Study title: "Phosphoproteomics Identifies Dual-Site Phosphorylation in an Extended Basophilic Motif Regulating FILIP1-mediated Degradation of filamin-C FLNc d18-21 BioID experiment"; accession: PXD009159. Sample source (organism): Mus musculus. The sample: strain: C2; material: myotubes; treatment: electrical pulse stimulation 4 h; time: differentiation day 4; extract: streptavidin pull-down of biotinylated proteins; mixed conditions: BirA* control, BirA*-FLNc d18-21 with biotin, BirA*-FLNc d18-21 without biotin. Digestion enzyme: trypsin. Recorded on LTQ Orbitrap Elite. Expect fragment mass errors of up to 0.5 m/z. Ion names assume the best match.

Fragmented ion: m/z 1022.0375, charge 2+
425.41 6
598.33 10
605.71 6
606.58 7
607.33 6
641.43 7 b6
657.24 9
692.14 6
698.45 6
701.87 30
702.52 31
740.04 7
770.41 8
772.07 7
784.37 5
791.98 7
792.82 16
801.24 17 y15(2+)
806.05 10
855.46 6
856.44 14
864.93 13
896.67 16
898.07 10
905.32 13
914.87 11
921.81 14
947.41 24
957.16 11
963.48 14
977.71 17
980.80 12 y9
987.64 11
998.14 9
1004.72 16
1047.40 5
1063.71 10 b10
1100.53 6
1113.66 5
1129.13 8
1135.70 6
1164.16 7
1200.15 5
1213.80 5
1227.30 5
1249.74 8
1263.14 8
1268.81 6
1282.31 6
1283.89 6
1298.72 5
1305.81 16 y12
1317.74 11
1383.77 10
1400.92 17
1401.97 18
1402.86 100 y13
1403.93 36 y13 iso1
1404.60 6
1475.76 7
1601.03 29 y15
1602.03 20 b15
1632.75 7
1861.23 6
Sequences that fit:
* SLNQPTPPPMPILSQSEAK(+8) (0.99)
Mods: a heavy SILAC label on K19; Share of listed intensity explained: 31%; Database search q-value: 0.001; Protein match: Microtubule-actin cross-linking factor 1, isoforms 6/7 (Macf1, Q69ZZ9); Protein positions: 2884-2902; Protein's organism: Mus musculus; Stretches of unproven order: S1-Q4, P5-T6, P8-M10, P11-Q15, S16-K19